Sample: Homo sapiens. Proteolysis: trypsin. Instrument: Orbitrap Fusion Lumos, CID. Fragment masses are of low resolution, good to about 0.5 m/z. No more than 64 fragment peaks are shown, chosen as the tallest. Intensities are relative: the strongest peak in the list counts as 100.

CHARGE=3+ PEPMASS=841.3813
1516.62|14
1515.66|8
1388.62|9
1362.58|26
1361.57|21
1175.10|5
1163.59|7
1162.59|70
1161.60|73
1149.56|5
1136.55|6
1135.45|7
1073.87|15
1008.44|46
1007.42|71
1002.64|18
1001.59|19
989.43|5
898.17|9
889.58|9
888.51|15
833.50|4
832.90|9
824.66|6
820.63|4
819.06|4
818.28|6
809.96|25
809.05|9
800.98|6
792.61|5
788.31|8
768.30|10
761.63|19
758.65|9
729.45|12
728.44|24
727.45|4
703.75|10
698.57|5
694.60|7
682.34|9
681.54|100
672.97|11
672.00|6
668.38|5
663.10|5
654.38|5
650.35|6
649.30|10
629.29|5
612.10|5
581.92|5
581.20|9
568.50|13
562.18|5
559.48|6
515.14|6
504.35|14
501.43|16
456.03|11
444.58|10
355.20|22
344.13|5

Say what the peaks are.
562.18 (y_5); 649.30 (y_6); 456.03 (y_8²⁺); 1007.42 (y_9); 504.35 (y_9²⁺); 1135.45 (y_10); 568.50 (y_10²⁺); 1361.57 (y_12); 681.54 (y_12²⁺); 761.63 (y_13²⁺); 898.17 (y_15²⁺); 344.13 (b_1); 629.29 (b_4); 728.44 (b_5); 888.51 (b_6); 1001.59 (b_7); 501.43 (b_7²⁺); 1161.60 (b_8); 694.60 (b_10²⁺); 1515.66 (b_11); 758.65 (b_11²⁺); 1073.87 (b_17²⁺); 809.05 (y_14-H2O²⁺); 729.45 (b_5 13C); 889.58 (b_6 13C); 1008.44 (y_9 13C); 1136.55 (y_10 13C)

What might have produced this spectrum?
[+229.1629]-NPSTVC[+57.0215]LC[+57.0215]PEQPTC[+57.0215]SNADSR (high, 99%)

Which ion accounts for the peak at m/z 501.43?
m/z 501.43 is identified as b_7²⁺, representing the first 7 residues (NPSTVCL), charge 2+.

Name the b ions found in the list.
b1, b4, b5, b6, b7, b8, b10, b11 and b17.